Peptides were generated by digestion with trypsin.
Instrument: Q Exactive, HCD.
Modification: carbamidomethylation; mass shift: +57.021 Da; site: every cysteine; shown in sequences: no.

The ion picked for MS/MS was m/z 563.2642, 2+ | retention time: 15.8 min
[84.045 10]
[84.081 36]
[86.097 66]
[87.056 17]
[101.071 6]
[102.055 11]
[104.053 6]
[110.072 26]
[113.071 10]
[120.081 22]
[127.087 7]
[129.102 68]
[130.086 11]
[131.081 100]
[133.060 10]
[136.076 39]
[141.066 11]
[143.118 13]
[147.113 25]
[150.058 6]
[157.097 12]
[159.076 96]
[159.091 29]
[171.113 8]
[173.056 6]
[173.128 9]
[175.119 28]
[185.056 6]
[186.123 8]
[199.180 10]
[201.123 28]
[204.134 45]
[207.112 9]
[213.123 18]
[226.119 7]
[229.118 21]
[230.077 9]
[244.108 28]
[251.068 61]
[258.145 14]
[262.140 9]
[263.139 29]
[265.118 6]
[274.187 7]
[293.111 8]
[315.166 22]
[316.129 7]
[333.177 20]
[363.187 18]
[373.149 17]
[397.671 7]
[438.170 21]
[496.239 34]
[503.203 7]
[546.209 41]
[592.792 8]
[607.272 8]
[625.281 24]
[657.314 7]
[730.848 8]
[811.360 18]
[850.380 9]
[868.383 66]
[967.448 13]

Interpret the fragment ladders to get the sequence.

The precursor m/z of 563.2642 at charge 2+ translates to a neutral mass of 1124.514 Da.

Here is the y series, read from the C-terminus and starting from water plus a proton (19.018):
y1 147.113: +128.095 = K
y2 204.134: +57.021 = G
y3 333.177: +129.043 = E
y4 496.239: +163.062 = Y
y5 625.281: +129.042 = E
y6 811.360: +186.079 = W
y7 868.383: +57.023 = G
y8 967.448: +99.065 = V
The gap from the last y ion to the whole peptide (MH+) is 158.07, which corresponds to a gap consistent with A + S, or G + T

b ions: N-terminus first, starting mass one proton (1.007):
b2 159.076: +158.069 = a gap consistent with A + S, or G + T
b3 258.145: +99.069 = V
b4 315.166: +57.021 = G

The steps fix <gap 158.069>VGWEYEGK, where a mass stands for residues that they leave open.

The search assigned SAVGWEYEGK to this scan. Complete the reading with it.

The gap of 158.069 is SA, calculated 158.069.
Peptide mass: 1124.514 Da (calculated).

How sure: secure, 99%
Explained peaks: 147.113 [y1], 204.134 [y2], 333.177 [y3], 496.239 [y4], 625.281 [y5], 811.360 [y6], 868.383 [y7], 967.448 [y8], 159.076 [b2], 258.145 [b3], 315.166 [b4], 129.102 [y1-H2O], 130.086 [y1-NH3], 186.123 [y2-H2O], 607.272 [y5-H2O], 397.671 [y6-NH3 2+], 850.380 [y7-H2O], 141.066 [b2-H2O], 131.081 [a2], 143.118 [int(AV-CO)], 157.097 [int(VG)], 171.113 [int(AV)], 244.108 [int(GW)], 265.118 [int(EY-CO)], 293.111 [int(EY)], 316.129 [int(WE)], 373.149 [int(GWE)], 84.045 [E-H2O immonium], 84.081 [K-NH3 immonium], 102.055 [E immonium], 136.076 [Y immonium], 159.091 [W immonium]